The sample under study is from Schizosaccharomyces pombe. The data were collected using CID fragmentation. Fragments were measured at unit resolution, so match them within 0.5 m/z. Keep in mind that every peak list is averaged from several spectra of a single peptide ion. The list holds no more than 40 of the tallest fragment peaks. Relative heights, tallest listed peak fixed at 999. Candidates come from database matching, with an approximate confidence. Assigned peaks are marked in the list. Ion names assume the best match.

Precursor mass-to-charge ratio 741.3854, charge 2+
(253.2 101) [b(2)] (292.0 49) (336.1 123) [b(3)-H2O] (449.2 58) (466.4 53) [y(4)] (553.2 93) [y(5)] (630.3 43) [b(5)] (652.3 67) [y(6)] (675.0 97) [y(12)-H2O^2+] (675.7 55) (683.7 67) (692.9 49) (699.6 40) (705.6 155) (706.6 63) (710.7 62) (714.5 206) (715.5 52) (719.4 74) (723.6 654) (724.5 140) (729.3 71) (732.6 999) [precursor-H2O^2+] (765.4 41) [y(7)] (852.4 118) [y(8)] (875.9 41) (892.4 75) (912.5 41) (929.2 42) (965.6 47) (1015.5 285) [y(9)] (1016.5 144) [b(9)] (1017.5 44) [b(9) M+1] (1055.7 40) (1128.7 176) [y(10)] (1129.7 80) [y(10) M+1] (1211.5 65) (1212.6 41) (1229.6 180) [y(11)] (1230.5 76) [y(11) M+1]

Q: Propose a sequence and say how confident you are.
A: DHTIYSLVSGYVK
ID confidence: very high, 99%
Also possible: none in contention

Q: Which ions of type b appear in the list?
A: b2, b5 and b9.

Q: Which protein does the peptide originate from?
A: Large ribosomal subunit protein bL27m (mrp7, Q9HDV5), residues 91 to 103.

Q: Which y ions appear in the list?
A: y4, y5, y6, y7, y8, y9, y10 and y11.

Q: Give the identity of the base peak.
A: At m/z 732.6: precursor-H2O^2+, corresponding to the whole peptide after loss of water.